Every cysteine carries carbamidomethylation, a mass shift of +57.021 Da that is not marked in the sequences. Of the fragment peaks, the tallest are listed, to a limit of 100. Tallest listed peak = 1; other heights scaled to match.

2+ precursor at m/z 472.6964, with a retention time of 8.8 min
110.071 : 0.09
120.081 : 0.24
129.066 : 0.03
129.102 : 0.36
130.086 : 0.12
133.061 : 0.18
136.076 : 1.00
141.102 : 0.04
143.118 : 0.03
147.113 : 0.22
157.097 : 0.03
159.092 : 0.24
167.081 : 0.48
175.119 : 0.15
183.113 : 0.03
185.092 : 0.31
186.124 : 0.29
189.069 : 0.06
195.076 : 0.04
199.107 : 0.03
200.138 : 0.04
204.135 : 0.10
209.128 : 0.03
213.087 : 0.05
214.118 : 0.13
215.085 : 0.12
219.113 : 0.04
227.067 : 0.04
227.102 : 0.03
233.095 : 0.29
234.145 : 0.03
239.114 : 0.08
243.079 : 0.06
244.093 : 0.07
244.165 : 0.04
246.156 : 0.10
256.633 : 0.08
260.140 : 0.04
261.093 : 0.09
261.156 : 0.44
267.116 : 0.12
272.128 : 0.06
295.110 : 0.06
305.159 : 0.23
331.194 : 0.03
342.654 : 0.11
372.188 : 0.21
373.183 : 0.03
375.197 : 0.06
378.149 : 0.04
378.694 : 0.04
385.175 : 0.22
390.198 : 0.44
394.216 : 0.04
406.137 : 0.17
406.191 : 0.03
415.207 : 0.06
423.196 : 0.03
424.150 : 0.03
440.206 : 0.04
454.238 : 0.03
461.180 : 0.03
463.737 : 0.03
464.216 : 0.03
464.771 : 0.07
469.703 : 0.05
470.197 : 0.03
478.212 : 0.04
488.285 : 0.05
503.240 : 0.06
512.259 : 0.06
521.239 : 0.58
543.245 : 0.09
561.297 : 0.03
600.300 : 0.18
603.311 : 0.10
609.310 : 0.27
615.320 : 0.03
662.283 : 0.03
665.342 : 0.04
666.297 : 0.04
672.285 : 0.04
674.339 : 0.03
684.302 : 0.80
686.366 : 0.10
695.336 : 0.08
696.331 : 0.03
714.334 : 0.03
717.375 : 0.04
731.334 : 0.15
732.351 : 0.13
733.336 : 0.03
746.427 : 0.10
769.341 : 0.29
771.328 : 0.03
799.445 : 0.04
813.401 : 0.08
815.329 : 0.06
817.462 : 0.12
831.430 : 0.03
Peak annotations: 147.113 y(1), 204.135 y(2), 261.156 y(3), 390.198 y(4), 521.239 y(5), 684.302 y(6), 342.654 y(6)^2+, 261.093 b(2), 424.150 b(3), 129.102 y(1)-18, 130.086 y(1)-17, 186.124 y(2)-18, 372.188 y(4)-18, 666.297 y(6)-18, 243.079 b(2)-18, 233.095 a(2), 244.093 internal-EGG, 136.076 Imm-Y
Matches: {"EMYMEGGK": 0.99}
Modified residues: none
Mass error: +0.3 ppm
Neutral mass: 943.378 Da
Apparently also in the isolation window: KACAIAALK (2+), giving 200.138 b(2), 686.366 b(7), 746.427 y(7), 799.445 b(8), 817.462 y(8)

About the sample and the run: The sample comes from Scophthalmus maximus. Cleavage enzyme: trypsin. Instrument: Q Exactive HF (fragmentation by HCD).